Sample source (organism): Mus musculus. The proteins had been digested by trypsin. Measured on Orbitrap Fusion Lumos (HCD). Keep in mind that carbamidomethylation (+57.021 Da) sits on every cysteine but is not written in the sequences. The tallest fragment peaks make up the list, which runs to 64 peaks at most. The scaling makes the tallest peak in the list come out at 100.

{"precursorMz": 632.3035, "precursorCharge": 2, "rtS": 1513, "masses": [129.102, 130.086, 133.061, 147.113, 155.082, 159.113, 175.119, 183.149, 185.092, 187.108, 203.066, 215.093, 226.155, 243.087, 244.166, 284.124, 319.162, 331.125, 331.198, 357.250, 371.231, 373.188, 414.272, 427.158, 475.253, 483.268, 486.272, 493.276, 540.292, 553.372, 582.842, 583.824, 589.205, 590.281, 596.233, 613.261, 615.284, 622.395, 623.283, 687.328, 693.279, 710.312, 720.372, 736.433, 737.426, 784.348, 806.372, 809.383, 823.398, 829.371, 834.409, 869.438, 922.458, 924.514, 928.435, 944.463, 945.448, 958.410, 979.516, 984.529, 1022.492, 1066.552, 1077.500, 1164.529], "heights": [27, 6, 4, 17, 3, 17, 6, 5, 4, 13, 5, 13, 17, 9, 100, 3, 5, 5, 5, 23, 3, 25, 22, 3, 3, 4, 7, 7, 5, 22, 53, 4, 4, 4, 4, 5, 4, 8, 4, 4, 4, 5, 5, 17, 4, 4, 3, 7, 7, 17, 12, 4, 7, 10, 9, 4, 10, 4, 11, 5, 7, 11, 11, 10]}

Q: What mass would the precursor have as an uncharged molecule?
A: Mass (neutral) 1262.592 Da, computed as (m/z − 1.00728) × 2.

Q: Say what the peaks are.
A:
m/z 147.113: y(1) +K
m/z 244.166: y(2) +P
m/z 357.250: y(3) +L
m/z 553.372: y(5) +PV
m/z 720.372: y(6) +S(ph)
m/z 834.409: y(7) +N
m/z 1077.500: y(9) +DQ
m/z 1164.529: y(10) +S
m/z 187.108: b(2) +VS
m/z 129.102: y(1)-H2O
m/z 130.086: y(1)-NH3
m/z 226.155: y(2)-H2O
m/z 622.395: y(6)-H3PO4
m/z 736.433: y(7)-H3PO4
m/z 944.463: y(8)-H2O
m/z 945.448: y(8)-NH3
m/z 979.516: y(9)-H3PO4
m/z 1066.552: y(10)-H3PO4
m/z 284.124: b(3)-H2O
m/z 613.261: b(6)-H3PO4
m/z 710.312: b(7)-H3PO4
m/z 809.383: b(8)-H3PO4
m/z 922.458: b(9)-H3PO4
m/z 159.113: a(2)
m/z 203.066: int. SD
m/z 331.125: int. SDQ

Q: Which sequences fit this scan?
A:
#1 VSDQNS(ph)PVLPK | almost certain

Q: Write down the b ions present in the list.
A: b2.

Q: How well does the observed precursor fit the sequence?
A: Expected m/z 632.3027; deviation +1.3 ppm.

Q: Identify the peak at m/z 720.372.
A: m/z 720.372 corresponds to y(6), i.e. the last 6 residues (SPVLPK), charge 1+.

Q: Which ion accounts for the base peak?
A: You are looking at y(2) at m/z 244.166, which corresponds to the last 2 residues (PK), charge 1+.